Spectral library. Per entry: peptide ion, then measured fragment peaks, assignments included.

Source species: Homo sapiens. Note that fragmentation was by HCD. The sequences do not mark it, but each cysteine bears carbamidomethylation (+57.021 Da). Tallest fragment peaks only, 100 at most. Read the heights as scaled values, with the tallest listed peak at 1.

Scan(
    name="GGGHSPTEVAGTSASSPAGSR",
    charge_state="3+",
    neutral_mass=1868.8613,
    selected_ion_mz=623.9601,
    peak_mz=np.array([111.617, 111.630, 122.349, 131.082, 141.250, 149.045, 163.049, 171.077, 175.118, 200.102, 210.087, 212.103, 221.084, 223.750, 225.042, 239.094, 244.135, 284.009, 295.102, 299.060, 352.177, 369.121, 390.211, 396.162, 397.686, 487.262, 551.745, 556.785, 574.298, 661.328, 705.293, 723.309, 732.365, 780.338, 794.344, 819.395, 822.373, 893.407, 959.461, 1030.492, 1199.235, 1466.278, 1891.284]),
    relInt=np.array([0.070, 0.039, 0.037, 0.064, 0.042, 0.046, 0.046, 0.055, 0.077, 0.067, 0.062, 0.064, 0.258, 0.052, 0.123, 0.444, 0.060, 0.057, 0.273, 0.112, 0.053, 0.106, 0.060, 0.109, 0.063, 0.755, 0.082, 0.069, 0.453, 1.000, 0.096, 0.261, 0.549, 0.083, 0.083, 0.254, 0.223, 0.131, 0.133, 0.077, 0.077, 0.088, 0.094]),
    annotation=["", "", "", "", "", "", "", "", "y1", "", "", "", "", "", "", "", "y5 2+", "", "", "", "", "", "y4", "b5", "", "y5", "", "", "y6", "y7", "b8-H2O", "b8", "y8", "", "", "y9", "b9", "b10", "y11-H2O", "y12-H2O", "", "", ""]
)
P(correct): 99%

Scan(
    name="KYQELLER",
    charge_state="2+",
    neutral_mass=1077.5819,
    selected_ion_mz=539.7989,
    peak_mz=np.array([129.103, 136.077, 158.093, 171.150, 175.120, 181.097, 186.088, 195.114, 199.108, 199.145, 212.140, 247.109, 247.145, 258.110, 264.169, 265.119, 274.157, 275.104, 275.136, 287.137, 292.131, 292.166, 304.163, 349.151, 361.222, 371.195, 385.214, 400.221, 402.215, 403.202, 417.248, 420.225, 421.172, 467.249, 475.752, 488.794, 490.264, 522.283, 522.782, 523.273, 530.333, 530.408, 530.797, 531.285, 534.257, 549.268, 603.348, 641.364, 659.375, 662.355, 686.353, 692.365, 720.457, 752.388, 769.425, 770.409, 775.434, 787.433, 807.485, 808.485, 878.519, 904.474, 905.490, 915.467, 932.485, 950.497, 960.484]),
    relInt=np.array([0.612, 0.093, 0.025, 0.067, 0.188, 0.012, 0.014, 0.029, 0.012, 0.030, 0.012, 0.029, 0.105, 0.011, 0.020, 0.057, 0.045, 0.040, 0.046, 0.015, 0.041, 0.087, 0.044, 0.013, 0.035, 0.012, 0.030, 0.012, 0.027, 0.013, 0.068, 0.038, 0.036, 0.012, 0.024, 0.010, 0.073, 0.015, 0.019, 0.012, 0.164, 0.013, 0.029, 0.253, 0.011, 0.013, 0.099, 0.023, 0.282, 0.011, 0.048, 0.069, 0.038, 0.013, 0.056, 0.116, 0.022, 0.745, 0.012, 0.014, 0.025, 0.035, 0.011, 0.015, 0.011, 1.000, 0.057]),
    annotation=["", "imm. Y", "y1-NH3", "", "y1", "", "", "", "", "", "", "", "", "int QE", "a2", "", "b2-H2O", "", "b4 2+", "y2-NH3", "int YQ", "b2", "y2", "", "", "int QEL", "y6-H2O 2+", "y3-NH3", "b3-H2O", "b3-NH3", "y3", "b3", "int YQE", "", "y7 2+", "", "", "", "", "", "y4", "", "p-H2O 2+", "p-NH3 2+", "int YQEL", "b4", "", "y5-H2O", "y5", "b5", "", "", "", "", "y6-H2O", "y6-NH3", "b6", "y6", "", "", "", "b7", "", "", "y7-H2O", "y7", ""]
)
P(correct): 99%